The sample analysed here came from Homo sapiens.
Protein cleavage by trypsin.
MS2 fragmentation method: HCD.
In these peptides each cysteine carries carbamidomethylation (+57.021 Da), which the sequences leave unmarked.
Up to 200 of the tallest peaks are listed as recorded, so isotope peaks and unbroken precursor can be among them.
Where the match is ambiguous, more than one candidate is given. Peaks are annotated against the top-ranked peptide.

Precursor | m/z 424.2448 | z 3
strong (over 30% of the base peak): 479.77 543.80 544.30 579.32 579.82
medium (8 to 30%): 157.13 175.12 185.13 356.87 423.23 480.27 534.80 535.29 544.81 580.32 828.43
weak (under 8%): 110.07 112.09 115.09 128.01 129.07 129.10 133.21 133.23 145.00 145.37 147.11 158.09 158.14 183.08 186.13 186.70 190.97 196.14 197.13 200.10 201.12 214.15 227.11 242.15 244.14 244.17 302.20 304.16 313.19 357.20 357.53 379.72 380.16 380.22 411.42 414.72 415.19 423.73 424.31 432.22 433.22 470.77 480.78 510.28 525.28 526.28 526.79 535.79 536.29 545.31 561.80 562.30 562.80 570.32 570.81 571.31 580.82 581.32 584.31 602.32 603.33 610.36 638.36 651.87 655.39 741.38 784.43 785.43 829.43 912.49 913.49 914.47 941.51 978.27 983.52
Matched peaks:
y1+: 175.12
y2+: 304.16
y3+: 432.22
y5+: 602.32
y6++: 379.72
y8++: 479.77
y9++: 543.80
y10++: 579.32
b2+: 185.13
b3+: 313.19
y1-NH3+: 158.09
y3-NH3+: 415.19
y5-H2O+: 584.31
y7-NH3+: 828.43
y7-NH3++: 414.72
y8-NH3+: 941.51
y8-H2O++: 470.77
y9-H2O++: 534.80
y9-NH3++: 535.29
y10-H2O++: 570.32
y10-NH3++: 570.81
a2+: 157.13
AQ internal: 200.10
IS internal: 201.12
QI-CO internal: 214.15
QI internal: 242.15
Imm-R-NH3: 112.09
a2+ 13C: 158.14
b2+ 13C: 186.13
y6++ 13C: 380.22
y3+ 13C: 433.22
y8++ 13C: 480.27
y8++ 13C2: 480.78
y9-NH3++ 13C: 535.79
y9-NH3++ 13C2: 536.29
y9++ 13C: 544.30
y9++ 13C2: 544.81
y9++ 13C3: 545.31
y10-NH3++ 13C: 571.31
y10++ 13C: 579.82
y10++ 13C2: 580.32
y10++ 13C3: 580.82
y5+ 13C: 603.33
y7-NH3+ 13C: 829.43
Sequence: LAQISRGIQER [99%]
Modified residues: none; Formula: C53H95N19O17; Matched intensity: 86%; Bond coverage: 8 of 10; Source protein: Polyunsaturated fatty acid lipoxygenase ALOX15B (ALOX15B, O15296); Measured neutral mass: 1269.713 Da; Order not shown by the fragments: I4-S5, G7-I8